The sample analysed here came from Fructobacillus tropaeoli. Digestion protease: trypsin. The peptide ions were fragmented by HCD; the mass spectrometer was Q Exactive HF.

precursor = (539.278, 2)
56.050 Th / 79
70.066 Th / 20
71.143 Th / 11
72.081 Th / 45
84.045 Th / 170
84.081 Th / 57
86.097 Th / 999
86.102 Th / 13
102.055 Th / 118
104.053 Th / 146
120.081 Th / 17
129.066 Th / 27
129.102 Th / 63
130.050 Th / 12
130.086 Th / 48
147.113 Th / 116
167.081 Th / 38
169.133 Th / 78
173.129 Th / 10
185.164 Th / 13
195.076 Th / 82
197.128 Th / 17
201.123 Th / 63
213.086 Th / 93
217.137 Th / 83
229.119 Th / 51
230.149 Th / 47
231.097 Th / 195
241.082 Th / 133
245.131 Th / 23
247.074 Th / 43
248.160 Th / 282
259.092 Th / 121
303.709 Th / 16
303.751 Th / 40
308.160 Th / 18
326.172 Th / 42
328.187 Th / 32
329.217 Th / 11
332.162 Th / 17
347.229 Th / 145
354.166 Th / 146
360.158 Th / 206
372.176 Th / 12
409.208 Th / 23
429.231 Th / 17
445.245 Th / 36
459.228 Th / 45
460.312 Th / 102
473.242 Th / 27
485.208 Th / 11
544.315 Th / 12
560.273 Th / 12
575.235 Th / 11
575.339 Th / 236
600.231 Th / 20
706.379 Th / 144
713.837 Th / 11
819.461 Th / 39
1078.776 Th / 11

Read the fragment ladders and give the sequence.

Converting the precursor at m/z 539.278 (2+) to neutral mass gives 1076.541 Da.

y ions read from the C-terminal end; the starting point is water plus a proton (19.018):
y1 147.113: +128.095 = K
y2 248.160: +101.047 = T
y3 347.229: +99.069 = V
y4 460.312: +113.083 = L/I
y5 575.339: +115.027 = D
y6 706.379: +131.040 = M
y7 819.461: +113.082 = L/I
The whole peptide (MH+) lies 258.09 above the last y ion, matching perhaps E + E

Starting from a proton (1.007), the b series reads from the N-terminus:
b2 259.092: +258.085 = perhaps E + E
b3 372.176: +113.084 = L/I

These singly charged ions give only part of the sequence: [258.085]LMDLVTK. I and L are not distinguished.

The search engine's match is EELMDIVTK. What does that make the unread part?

The gap of 258.085 is EE, calculated 258.085.
Whole peptide: calculated 1076.542 Da, measured 1076.541.

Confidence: confident
Fragment annotation: Imm-V (72.08), Imm-E-18 (84.05), Imm-K-17 (84.08), Imm-L/I (86.10), a1 (102.06), Imm-M (104.05), y1-18 (129.10), y1-17 (130.09), y1 (147.11), int. VT-28 (173.13), int. VT (201.12), int. LM-28 (217.14), int. DI (229.12), y2-18 (230.15), a2 (231.10), b2-18 (241.08), int. LM (245.13), int. MD (247.07), y2 (248.16), b2 (259.09), int. DIV (328.19), y3-18 (329.22), y3 (347.23), b3-18 (354.17), int. LMD (360.16), b3 (372.18), int. DIVT (429.23), int. MDIV (459.23), y4 (460.31), int. LMDI (473.24), b4-18 (485.21), y5 (575.34), b5-18 (600.23), y6 (706.38), y7 (819.46)